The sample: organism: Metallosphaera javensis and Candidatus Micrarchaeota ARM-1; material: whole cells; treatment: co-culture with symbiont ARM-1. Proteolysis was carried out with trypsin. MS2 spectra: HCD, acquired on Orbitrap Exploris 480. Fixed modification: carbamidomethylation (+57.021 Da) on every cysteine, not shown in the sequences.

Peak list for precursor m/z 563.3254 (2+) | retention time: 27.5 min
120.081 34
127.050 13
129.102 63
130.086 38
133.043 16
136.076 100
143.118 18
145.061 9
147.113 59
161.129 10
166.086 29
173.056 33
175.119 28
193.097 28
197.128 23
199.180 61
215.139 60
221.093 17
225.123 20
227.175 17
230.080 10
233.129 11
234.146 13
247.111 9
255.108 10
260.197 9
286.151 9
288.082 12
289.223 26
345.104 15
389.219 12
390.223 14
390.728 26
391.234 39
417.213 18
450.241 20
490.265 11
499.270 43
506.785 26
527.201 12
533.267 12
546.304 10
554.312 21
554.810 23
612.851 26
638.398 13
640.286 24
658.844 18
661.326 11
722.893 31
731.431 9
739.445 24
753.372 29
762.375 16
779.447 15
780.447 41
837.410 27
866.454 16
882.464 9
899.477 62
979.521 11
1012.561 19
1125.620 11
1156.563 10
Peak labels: y1 +K = 147.11; y2 +L = 260.20; y5 +HQL = 638.40; y6 +T = 739.45; y7 +C = 899.48; y7^2+ = 450.24; y8 +L = 1012.56; y8^2+ = 506.79; b2 +IL = 227.18; b6 = 753.37; b7 +L = 866.45; y1-H2O = 129.10; y1-NH3 = 130.09; a2 = 199.18; p-NH3^2+ = 554.81; int. CTHQ = 527.20; Imm-C(cam) = 133.04
Peptide call: ILCTHQLLK, 0.99
PTMs: only the fixed ones
Intensity explained: 34%
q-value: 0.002
Neutral mass: 1124.636 Da